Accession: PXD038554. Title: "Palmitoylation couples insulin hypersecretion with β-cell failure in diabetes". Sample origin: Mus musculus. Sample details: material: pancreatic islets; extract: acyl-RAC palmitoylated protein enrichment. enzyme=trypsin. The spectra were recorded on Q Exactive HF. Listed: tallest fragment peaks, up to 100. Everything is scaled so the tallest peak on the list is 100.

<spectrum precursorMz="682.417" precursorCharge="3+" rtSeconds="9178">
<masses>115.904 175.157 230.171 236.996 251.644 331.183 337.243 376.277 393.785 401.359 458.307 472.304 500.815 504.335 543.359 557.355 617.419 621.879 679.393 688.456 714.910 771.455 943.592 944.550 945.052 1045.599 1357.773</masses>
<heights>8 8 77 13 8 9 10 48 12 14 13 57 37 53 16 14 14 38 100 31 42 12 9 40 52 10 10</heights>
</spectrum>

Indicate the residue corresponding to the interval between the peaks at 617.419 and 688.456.
A gap of 71.037 fits alanine (A), residue mass 71.037.

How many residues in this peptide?
It contains 12 residues.

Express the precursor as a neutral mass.
2044.229 Da, obtained as 3 × (m/z − 1.00728).

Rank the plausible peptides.
(tmt)-NK(tmt)LEGLEDALQK(tmt) (firm, 99%)

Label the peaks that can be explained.
b8++ at 679.393 | whole tag at 230.171 | b4++ at 472.304 | y2 at 504.335 | y1 at 376.277 | b9++ at 714.910 | b7++ at 621.879 | b5++ at 500.815 | y4 at 688.456 | y3 at 617.419 | b6++ at 557.355 | b10++ at 771.455 | b8 at 1357.773 | b4 at 943.592

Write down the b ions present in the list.
b4, b5, b6, b7, b8, b9 and b10.